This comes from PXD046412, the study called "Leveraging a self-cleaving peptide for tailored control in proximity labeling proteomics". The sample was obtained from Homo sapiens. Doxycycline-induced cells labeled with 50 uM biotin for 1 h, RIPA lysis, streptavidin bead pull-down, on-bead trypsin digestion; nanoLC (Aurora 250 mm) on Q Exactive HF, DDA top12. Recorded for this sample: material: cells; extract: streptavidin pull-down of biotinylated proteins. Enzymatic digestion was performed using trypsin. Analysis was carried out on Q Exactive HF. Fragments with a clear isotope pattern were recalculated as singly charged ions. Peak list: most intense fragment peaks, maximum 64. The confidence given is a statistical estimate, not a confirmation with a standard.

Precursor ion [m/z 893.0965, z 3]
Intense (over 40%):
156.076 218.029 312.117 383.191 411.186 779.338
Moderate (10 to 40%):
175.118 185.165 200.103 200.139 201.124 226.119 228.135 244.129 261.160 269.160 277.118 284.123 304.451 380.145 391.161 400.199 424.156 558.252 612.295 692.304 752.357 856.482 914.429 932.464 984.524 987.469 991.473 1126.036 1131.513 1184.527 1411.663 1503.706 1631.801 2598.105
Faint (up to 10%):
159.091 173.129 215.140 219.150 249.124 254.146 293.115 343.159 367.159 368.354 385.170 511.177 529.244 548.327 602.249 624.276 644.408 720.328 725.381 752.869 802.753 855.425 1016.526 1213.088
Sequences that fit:
1. QEAVFENLDKPGETQVISYEMLH, 0.90
Theoretical neutral mass: 2676.2741 Da
Precursor error: -2.4 ppm
Intensity explained: 47%
Bond coverage: 10 of 22
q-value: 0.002
From protein: Sulfide:quinone oxidoreductase, mitochondrial (SQOR, Q9Y6N5)
Location: 271-293
Protein's organism: Homo sapiens
Peptide ends: one end was not made by the enzyme
Residues whose order the peaks leave open: Q1-E6, N7-D9, P11-Q15, V16-I17
Fragment assignments: 156.076 -> y1, 269.160 -> y2, 284.123 -> internal PGE, 312.117 -> b3-NH3, 343.159 -> internal NLD, 380.145 -> internal SYE, 385.170 -> internal PGET, 391.161 -> internal FEN, 400.199 -> y3, 411.186 -> b4-NH3, 529.244 -> y4, 558.252 -> b5-NH3, 612.295 -> internal PGETQV, 692.304 -> y5, 752.357 -> y13++, 779.338 -> y6, 914.429 -> b8-NH3, 987.469 -> y17++, 991.473 -> y8, 1503.706 -> y13, 1631.801 -> y14